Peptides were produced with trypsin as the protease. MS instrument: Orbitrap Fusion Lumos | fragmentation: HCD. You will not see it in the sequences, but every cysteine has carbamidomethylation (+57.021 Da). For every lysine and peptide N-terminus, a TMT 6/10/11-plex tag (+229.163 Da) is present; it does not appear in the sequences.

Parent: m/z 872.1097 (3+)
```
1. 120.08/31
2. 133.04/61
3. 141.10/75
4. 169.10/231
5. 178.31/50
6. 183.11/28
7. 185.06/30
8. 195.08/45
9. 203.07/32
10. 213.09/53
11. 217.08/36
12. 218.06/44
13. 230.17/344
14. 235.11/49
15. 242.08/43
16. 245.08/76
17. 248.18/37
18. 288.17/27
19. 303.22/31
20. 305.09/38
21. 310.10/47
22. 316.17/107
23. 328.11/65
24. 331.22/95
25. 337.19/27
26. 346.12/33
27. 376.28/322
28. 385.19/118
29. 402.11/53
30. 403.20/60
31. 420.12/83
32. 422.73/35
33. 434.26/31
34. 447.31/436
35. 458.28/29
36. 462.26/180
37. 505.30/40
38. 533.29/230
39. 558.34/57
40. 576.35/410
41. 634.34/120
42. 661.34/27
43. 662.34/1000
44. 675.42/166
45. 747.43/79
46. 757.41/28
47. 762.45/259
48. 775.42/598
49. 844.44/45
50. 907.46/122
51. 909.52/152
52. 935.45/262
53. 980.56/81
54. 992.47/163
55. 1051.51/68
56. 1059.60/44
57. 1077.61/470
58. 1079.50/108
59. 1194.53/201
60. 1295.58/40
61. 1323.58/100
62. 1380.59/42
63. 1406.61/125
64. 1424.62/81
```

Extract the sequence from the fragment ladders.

The 3+ precursor at m/z 872.1097 corresponds to a neutral mass of 2613.307 Da.

From the C-terminus, the y series, with water plus one proton (19.018) as its origin:
y1 376.28: +357.26 = K(+229.16)
y2 447.31: +71.03 = A
y3 576.35: +129.04 = E
y4 675.42: +99.07 = V
y5 762.45: +87.03 = S
y6 909.52: +147.07 = F
y7 980.56: +71.04 = A
y8 1077.61: +97.05 = P
From the end of the y ladder to the whole peptide (MH+): 1536.70 = residues not identified by this step

The b ladder begins at 1.007 (a proton) and is read from the N-terminus:
b1 331.22: +330.21 = T with the terminal +229.16
b2 462.26: +131.04 = M
b3 533.29: +71.03 = A
b4 662.34: +129.05 = E
b5 775.42: +113.08 = L/I
b6 935.45: +160.03 = C(+57.02)
b7 992.47: +57.02 = G
b8 1079.50: +87.03 = S
b9 1194.53: +115.03 = D
b10 1323.58: +129.05 = E
b11 1424.62: +101.04 = T

Joining the ladders at b 1424.62 and y 1077.61: 113.09 = L/I

Calculated mass 2613.307 Da; matched peptide TMAELCGSDETLPAFSVEAK. Caveat: nothing in these steps tells L from I.

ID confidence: almost certain, 99%
Marked peaks:
y(1) 376.28
y(2) 447.31
y(3) 576.35
y(4) 675.42
y(5) 762.45
y(6) 909.52
y(7) 980.56
y(8) 1077.61
b(1) 331.22
b(2) 462.26
b(3) 533.29
b(4) 662.34
b(5) 775.42
b(6) 935.45
b(7) 992.47
b(8) 1079.50
b(9) 1194.53
b(10) 1323.58
b(11) 1424.62
y(3)-18 558.34
y(8)-18 1059.60
b(5)-18 757.41
b(11)-18 1406.61
a(1) 303.22
a(2) 434.26
a(3) 505.30
a(4) 634.34
a(5) 747.43
a(6) 907.46
a(8) 1051.51
a(10) 1295.58
int PA-28 141.10
int PA 169.10
int SD-18 185.06
int SD 203.07
int DE-28 217.08
int CG 218.06
int FS 235.11
int DE 245.08
int CGS 305.09
int PAF 316.17
int DET-18 328.11
int DET 346.12
int PAFS 403.20
int CGSD 420.12
imm(F) 120.08
imm(C(cam)) 133.04
whole tag 230.17